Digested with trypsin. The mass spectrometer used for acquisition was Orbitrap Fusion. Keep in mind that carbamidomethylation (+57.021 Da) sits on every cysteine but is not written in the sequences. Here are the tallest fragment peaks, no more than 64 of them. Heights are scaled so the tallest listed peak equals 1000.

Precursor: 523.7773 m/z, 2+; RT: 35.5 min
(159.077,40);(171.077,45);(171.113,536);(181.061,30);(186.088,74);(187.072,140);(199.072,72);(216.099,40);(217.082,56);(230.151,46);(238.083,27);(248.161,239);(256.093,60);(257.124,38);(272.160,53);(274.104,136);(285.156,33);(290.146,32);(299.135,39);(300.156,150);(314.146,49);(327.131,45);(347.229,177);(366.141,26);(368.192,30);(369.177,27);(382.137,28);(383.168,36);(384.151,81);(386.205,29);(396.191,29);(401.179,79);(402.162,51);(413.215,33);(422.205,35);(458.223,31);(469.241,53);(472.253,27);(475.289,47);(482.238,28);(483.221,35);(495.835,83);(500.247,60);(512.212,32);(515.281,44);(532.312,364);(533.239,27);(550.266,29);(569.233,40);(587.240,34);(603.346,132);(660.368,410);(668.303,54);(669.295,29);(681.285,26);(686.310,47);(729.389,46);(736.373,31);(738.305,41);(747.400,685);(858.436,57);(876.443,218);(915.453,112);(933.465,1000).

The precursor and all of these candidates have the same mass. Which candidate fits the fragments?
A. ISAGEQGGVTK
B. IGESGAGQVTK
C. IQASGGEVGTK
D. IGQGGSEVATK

Chosen: B (IGESGAGQVTK). The number of matched b and y ions is 5 for A, 11 for B, 2 for C and 6 for D.

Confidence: secure, 99%
Peak assignments:
  159.077 internal-GE-CO
  171.113 b2
  186.088 internal-GQ
  187.072 internal-GE
  199.072 internal-ES-H2O
  216.099 internal-SGA
  217.082 internal-ES
  230.151 y2-H2O
  248.161 y2
  256.093 internal-GES-H2O
  257.124 internal-AGQ
  272.160 a3
  274.104 internal-GES
  285.156 internal-GQV
  300.156 b3
  314.146 internal-GAGQ
  347.229 y3
  369.177 b4-H2O
  386.205 internal-GQVT
  475.289 y4
  515.281 y5-NH3
  532.312 y5
  603.346 y6
  660.368 y7
  729.389 y8-H2O
  747.400 y8
  858.436 y9-H2O
  876.443 y9
  915.453 y10-H2O
  933.465 y10
Probable co-eluting peptide: VDEHAEGPSVQM(+15.99)QK (3+), giving y3 422.205, y4 550.266, b6 681.285, b7 738.305